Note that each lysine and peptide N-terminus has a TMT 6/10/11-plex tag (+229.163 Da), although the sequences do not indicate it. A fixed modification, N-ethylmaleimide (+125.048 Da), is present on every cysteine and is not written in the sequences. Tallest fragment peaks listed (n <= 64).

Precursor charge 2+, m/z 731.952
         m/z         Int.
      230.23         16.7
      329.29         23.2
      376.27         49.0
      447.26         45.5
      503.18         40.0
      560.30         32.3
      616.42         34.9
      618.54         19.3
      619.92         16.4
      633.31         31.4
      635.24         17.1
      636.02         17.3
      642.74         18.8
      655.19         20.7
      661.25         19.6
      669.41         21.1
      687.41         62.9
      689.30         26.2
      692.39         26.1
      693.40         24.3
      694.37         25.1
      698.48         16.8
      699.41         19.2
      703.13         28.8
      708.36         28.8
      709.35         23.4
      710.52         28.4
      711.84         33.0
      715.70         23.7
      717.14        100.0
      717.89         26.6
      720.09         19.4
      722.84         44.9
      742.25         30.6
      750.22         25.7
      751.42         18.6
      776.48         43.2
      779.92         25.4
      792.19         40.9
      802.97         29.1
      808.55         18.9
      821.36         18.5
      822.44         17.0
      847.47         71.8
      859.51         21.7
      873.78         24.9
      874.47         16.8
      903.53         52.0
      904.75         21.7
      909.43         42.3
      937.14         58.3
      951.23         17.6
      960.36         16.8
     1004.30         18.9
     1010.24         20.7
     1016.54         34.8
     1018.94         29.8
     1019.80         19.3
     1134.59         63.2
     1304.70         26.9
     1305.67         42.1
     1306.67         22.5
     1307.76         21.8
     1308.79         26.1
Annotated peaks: y(6) 847.47, y(9) 1134.59, b(5) 687.41, b(7) 903.53, y(1) 376.27, y(2) 447.26, parent-H2O 2+ 722.84, y(5) 776.48, b(3) 503.18, b(4) 616.42, b(8) 1016.54, y(3) 560.30, y(4) 689.30, b(1) 329.29, b(5)-H2O 669.41
Matches:
* VSSIASELAK, probability 99%
Modifications: only the fixed ones | Intensity explained: 34% | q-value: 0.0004 | Order taken from the database: none

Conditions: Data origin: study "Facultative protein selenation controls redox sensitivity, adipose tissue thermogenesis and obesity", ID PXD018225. Sample species: Mus musculus. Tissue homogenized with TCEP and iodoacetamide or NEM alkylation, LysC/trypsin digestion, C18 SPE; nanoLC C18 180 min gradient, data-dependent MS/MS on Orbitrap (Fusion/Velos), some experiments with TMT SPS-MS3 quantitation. Proteins were cut into peptides with trypsin. Precursors were fragmented using CID; instrument: LTQ Orbitrap Velos. Expect fragment mass errors of up to 0.5 m/z.